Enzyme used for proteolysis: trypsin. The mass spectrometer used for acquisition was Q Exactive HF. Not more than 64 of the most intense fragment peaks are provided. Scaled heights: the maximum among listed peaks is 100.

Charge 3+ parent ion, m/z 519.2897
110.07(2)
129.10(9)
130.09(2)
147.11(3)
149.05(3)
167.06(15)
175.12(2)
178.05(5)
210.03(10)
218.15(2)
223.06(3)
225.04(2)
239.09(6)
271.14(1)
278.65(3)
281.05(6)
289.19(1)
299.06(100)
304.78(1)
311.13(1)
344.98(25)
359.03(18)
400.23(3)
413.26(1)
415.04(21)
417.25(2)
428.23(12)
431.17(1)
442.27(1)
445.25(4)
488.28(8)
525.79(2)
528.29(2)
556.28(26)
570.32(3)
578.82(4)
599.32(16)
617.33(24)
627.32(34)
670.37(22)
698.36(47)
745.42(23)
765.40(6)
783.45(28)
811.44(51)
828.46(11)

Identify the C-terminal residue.
K (lysine).

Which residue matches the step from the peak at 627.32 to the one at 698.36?
Subtraction gives 71.04, which matches the residue mass of alanine (A) (71.04).

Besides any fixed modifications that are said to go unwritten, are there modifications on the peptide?
No reportable modification.

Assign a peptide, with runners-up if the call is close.
1) RAAEQAALKEAQAAK 99%

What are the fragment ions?
811.44	b8
698.36	b7
627.32	b6
783.45	a8
556.28	b5
617.33	y6
745.42	y7
670.37	a7
599.32	y6-H2O
428.23	b4
129.10	y1-H2O
488.28	y5
147.11	y1
570.32	b11++
278.65	b5++
525.79	b10-H2O++
218.15	y2
417.25	y4
528.29	a5
130.09	y1-NH3
271.14	int QAA
442.27	int ALKE
289.19	y3